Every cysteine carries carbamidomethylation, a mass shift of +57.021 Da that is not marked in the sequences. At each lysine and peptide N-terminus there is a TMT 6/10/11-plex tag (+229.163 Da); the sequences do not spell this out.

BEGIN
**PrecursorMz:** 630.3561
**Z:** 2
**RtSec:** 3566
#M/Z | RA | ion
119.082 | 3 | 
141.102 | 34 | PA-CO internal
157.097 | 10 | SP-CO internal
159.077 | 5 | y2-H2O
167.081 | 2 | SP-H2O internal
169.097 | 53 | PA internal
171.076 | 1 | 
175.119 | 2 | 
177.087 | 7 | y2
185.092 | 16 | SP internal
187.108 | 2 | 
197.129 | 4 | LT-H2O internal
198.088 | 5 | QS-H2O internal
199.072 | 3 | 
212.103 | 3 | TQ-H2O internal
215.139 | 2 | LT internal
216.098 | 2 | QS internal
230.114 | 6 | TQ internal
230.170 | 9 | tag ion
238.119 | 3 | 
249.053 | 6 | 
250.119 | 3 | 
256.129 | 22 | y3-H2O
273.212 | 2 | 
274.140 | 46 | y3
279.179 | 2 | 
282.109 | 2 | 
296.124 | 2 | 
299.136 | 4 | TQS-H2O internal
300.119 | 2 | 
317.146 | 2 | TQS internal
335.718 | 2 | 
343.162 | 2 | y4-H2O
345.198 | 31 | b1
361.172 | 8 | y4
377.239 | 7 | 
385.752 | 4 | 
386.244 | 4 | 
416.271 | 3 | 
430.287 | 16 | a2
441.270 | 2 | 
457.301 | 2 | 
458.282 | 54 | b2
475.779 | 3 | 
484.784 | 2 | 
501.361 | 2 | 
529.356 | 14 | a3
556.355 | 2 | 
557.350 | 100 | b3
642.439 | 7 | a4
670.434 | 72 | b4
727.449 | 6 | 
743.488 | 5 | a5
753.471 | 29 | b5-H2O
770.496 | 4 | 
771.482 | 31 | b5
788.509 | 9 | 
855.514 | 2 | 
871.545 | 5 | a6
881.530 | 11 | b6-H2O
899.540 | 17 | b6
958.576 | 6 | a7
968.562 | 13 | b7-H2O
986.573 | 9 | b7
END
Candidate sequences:
  DIVLTQSPAS (prob. 99%)
Modified residues: only the fixed ones
Formula: C52[13C]4H95N12[15N]O19
Bonds covered: 8 of 9
Peptide ends: one end was not made by the enzyme

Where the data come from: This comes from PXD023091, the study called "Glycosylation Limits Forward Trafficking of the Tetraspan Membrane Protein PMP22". In terms of species, the sample is from Homo sapiens. The sample: strain: HEK293; material: cell lysate; treatment: anti-myc co-immunoprecipitation (PMP22 bait); extract: anti-myc immunoprecipitate; method: TMT 6-plex, MudPIT LC-MS/MS. Proteolysis: trypsin. Precursor fragmentation: HCD.